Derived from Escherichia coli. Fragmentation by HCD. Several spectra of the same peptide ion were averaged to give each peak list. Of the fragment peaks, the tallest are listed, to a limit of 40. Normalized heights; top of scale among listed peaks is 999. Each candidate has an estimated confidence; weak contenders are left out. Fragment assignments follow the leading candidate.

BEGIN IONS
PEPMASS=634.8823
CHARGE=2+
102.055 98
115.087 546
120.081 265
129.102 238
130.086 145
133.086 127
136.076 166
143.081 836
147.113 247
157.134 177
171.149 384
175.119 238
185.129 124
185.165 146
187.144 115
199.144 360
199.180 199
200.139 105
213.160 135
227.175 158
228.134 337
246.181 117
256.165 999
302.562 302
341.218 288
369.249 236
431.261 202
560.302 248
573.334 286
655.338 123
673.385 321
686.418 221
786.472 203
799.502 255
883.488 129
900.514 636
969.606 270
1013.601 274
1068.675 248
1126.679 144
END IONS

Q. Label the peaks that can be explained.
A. 147.11: y1, 246.18: y2, 431.26: y4, 560.30: y5, 673.39: y6, 786.47: y7, 900.51: y8, 1013.60: y9, 1126.68: y10, 143.08: b1, 256.17: b2, 369.25: b3, 129.10: y1-H2O, 130.09: y1-NH3, 883.49: y8-NH3, 115.09: a1, 199.18: int. LI-CO, 200.14: int. IN-CO, 227.18: int. LI, 228.13: int. IN, 341.22: int. LIN, 102.06: Imm-E

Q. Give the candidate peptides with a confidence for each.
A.
* (carb)-VLINLLENAVK (high, 99%)

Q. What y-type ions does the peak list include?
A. y1, y2, y4, y5, y6, y7, y8, y9 and y10.